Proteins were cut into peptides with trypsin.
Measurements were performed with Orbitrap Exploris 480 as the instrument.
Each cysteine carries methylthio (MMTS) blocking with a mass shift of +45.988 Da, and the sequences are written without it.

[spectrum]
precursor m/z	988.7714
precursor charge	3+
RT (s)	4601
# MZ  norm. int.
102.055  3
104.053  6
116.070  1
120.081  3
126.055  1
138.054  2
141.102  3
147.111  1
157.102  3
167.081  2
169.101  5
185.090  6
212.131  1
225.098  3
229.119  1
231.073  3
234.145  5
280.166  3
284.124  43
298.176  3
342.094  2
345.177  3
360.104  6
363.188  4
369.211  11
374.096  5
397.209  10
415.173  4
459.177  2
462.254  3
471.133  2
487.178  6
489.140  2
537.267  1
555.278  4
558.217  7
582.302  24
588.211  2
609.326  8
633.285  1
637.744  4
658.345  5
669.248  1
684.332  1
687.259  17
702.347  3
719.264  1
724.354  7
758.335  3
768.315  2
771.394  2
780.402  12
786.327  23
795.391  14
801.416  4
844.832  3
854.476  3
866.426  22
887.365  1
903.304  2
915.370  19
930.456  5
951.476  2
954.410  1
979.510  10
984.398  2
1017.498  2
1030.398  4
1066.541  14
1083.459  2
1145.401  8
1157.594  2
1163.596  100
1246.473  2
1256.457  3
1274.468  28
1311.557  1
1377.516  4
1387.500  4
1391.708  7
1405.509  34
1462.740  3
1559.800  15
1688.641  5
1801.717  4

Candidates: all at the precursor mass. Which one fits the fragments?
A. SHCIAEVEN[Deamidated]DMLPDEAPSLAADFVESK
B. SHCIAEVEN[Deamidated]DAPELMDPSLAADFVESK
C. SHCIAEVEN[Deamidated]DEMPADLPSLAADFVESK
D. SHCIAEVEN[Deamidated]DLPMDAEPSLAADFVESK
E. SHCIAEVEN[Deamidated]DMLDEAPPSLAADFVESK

Candidate C. b and y ion matches: 21 for A, 21 for B, 29 for C, 21 for D and 21 for E.

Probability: 0.99
Peak assignments:
| m/z | ion |
|---|---|
| 147.111 | y1 |
| 234.145 | y2 |
| 363.188 | y3 |
| 462.254 | y4 |
| 609.326 | y5 |
| 724.354 | y6 |
| 795.391 | y7 |
| 866.426 | y8 |
| 979.510 | y9 |
| 1066.541 | y10 |
| 1163.596 | y11 |
| 582.302 | y11++ |
| 1391.708 | y13 |
| 1462.740 | y14 |
| 1559.800 | y15 |
| 780.402 | y15++ |
| 225.098 | b2 |
| 374.096 | b3 |
| 487.178 | b4 |
| 558.217 | b5 |
| 687.259 | b6 |
| 786.327 | b7 |
| 915.370 | b8 |
| 1030.398 | b9 |
| 1274.468 | b11 |
| 637.744 | b11++ |
| 1405.509 | b12 |
| 1688.641 | b15 |
| 1801.717 | b16 |
| 345.177 | y3-H2O |
| 771.394 | y15-H2O++ |
| 669.248 | b6-H2O |
| 768.315 | b7-H2O |
| 1256.457 | b11-H2O |
| 1387.500 | b12-H2O |
| 984.398 | b18-H2O++ |
| 758.335 | a7 |
| 1246.473 | a11 |
| 1377.516 | a12 |
| 229.119 | int. EV |
| 280.166 | int. LPS-H2O |
| 284.124 | int. PAD |
| 298.176 | int. LPS |
| 342.094 | int. EN[Deamidated]D-H2O |
| 360.104 | int. EN[Deamidated]D |
| 369.211 | int. PSLA |
| 397.209 | int. PADL |
| 555.278 | int. PSLAAD |
| 102.055 | E immonium |
| 104.053 | M immonium |
| 120.081 | F immonium |